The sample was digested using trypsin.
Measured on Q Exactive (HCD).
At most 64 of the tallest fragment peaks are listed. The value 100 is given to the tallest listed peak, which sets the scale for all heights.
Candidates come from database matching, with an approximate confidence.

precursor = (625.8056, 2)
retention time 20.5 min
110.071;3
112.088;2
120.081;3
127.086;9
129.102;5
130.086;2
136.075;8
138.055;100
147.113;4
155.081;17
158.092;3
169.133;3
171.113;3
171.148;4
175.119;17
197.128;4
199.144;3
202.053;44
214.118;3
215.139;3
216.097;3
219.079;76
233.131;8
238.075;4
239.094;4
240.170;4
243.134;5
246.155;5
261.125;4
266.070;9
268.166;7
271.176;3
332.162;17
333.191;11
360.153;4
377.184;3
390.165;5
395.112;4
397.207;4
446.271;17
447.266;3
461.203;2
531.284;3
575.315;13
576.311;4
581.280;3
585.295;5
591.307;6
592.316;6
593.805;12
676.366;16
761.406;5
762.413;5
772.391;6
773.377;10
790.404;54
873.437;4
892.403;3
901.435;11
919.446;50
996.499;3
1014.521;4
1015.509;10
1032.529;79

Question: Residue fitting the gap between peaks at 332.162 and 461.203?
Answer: The gap amounts to 129.041; the matching residue is glutamate (E) at residue mass 129.043.

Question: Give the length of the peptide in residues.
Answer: 11 amino acid residues.

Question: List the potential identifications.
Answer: AM[Oxidation]LENTELSAR
How sure: 99%

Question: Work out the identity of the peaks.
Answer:
| m/z | ion |
|---|---|
| 112.09 | R-NH3 immonium |
| 155.08 | b2-CH4SO |
| 158.09 | y1-NH3 |
| 175.12 | y1 |
| 215.14 | int. LE-CO |
| 216.10 | int. NT |
| 219.08 | b2 |
| 233.13 | int. M[Oxidation]L-CO |
| 243.13 | int. LE |
| 246.16 | y2 |
| 261.13 | int. M[Oxidation]L |
| 268.17 | b3-CH4SO |
| 332.16 | b3 |
| 333.19 | y3 |
| 390.17 | int. M[Oxidation]LE |
| 397.21 | b4-CH4SO |
| 446.27 | y4 |
| 461.20 | b4 |
| 575.32 | y5 |
| 581.28 | y10-H2O++ |
| 593.81 | precursor-CH4SO++ |
| 676.37 | y6 |
| 772.39 | y7-H2O |
| 773.38 | y7-NH3 |
| 790.40 | y7 |
| 901.44 | y8-H2O |
| 919.45 | y8 |
| 1014.52 | y9-H2O |
| 1015.51 | y9-NH3 |
| 1032.53 | y9 |

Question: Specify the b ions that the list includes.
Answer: b2, b3 and b4.

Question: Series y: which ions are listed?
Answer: y1, y2, y3, y4, y5, y6, y7, y8 and y9.

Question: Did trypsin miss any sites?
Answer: No.

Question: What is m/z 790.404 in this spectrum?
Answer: Assignment for m/z 790.404: y7, i.e. the last 7 residues (NTELSAR), charge 1+.